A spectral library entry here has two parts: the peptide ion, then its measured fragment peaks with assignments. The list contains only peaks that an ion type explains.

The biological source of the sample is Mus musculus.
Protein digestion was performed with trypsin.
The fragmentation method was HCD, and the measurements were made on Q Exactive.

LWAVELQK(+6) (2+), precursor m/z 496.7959
> mz 72.0814 abund 194 [immonium V]
> mz 84.0450 abund 52 [immonium E-H2O]
> mz 86.0969 abund 999 [immonium L/I]
> mz 101.0713 abund 54 [immonium Q]
> mz 135.1221 abund 69 [y(1)-H2O]
> mz 136.1063 abund 42 [y(1)-NH3]
> mz 153.1330 abund 76 [y(1)]
> mz 159.0914 abund 222 [immonium W]
> mz 263.1812 abund 76 [y(2)-H2O]
> mz 264.1644 abund 147 [y(2)-NH3]
> mz 272.1750 abund 517 [a(2)]
> mz 281.1907 abund 184 [y(2)]
> mz 300.1688 abund 268 [b(2)]
> mz 394.2749 abund 168 [y(3)]
> mz 413.2384 abund 127 [int(AVEL)]
> mz 431.7424 abund 80 [y(7)-NH3++]
> mz 505.3062 abund 45 [y(4)-H2O]
> mz 523.3188 abund 141 [y(4)]
> mz 622.3853 abund 163 [y(5)]
> mz 693.4218 abund 918 [y(6)]
> mz 879.5042 abund 153 [y(7)]
Certainty: 99%